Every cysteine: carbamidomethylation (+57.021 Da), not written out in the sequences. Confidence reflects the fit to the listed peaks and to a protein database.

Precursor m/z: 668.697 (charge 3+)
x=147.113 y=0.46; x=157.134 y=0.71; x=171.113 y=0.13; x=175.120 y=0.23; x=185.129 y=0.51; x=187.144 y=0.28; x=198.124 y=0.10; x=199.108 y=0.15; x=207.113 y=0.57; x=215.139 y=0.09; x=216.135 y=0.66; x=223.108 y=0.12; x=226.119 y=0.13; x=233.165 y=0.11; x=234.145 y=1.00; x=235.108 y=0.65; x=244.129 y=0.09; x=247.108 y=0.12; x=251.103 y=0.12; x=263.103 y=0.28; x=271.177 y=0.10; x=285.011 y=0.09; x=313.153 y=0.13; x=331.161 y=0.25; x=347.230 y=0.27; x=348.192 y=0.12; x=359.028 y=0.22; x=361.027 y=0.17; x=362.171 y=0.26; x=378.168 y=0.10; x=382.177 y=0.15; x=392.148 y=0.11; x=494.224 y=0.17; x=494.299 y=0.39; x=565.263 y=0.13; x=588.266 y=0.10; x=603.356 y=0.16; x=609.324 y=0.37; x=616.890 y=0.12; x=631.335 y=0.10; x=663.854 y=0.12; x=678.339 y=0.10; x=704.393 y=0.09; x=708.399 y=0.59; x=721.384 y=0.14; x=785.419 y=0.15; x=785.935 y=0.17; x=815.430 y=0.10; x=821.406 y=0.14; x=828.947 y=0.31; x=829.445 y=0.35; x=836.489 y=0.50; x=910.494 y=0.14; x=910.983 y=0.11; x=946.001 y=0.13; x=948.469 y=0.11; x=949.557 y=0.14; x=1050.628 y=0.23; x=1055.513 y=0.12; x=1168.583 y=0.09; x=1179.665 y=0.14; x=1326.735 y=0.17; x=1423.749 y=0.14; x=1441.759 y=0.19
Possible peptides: {"IAYSKDFETLKVDFLSK": 0.99}
Mods: none
Elemental formula: C94H146N20O28
Theoretical neutral mass: 2003.0615 Da
Matched intensity: 74%
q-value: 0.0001
Precursor neutral mass: 2003.069 Da
Residues whose order the peaks leave open: S4-K5
Assignments: 147.113 -> y1 | 157.134 -> a2 | 185.129 -> b2 | 187.144 -> internal-TL-CO | 207.113 -> internal-AY-CO | 215.139 -> internal-TL | 216.135 -> y2-H2O | 223.108 -> internal-YS-CO | 234.145 -> y2 | 235.108 -> internal-AY | 244.129 -> internal-KD | 251.103 -> internal-YS | 263.103 -> internal-DF | 331.161 -> b6-NH3++ | 347.230 -> y3 | 348.192 -> b3 | 362.171 -> internal-VDF | 378.168 -> internal-FET | 392.148 -> internal-DFE | 494.224 -> internal-YSKD | 494.299 -> y4 | 609.324 -> y5 | 708.399 -> y6 | 721.384 -> y12++ | 828.947 -> y14++ | 829.445 -> y14++ isotope | 836.489 -> y7 | 946.001 -> y16++ | 1050.628 -> y9 | 1055.513 -> b9 | 1168.583 -> b10 | 1179.665 -> y10 | 1326.735 -> y11 | 1423.749 -> y12-H2O | 1441.759 -> y12

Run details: Species sampled: Homo sapiens. Sample details: material: in vitro kinase reaction (recombinant GST-HIF1a); treatment: kinase: PLK1 K82R (kinase-dead control). Digested with trypsin. MS instrument: Q Exactive | fragmentation: HCD.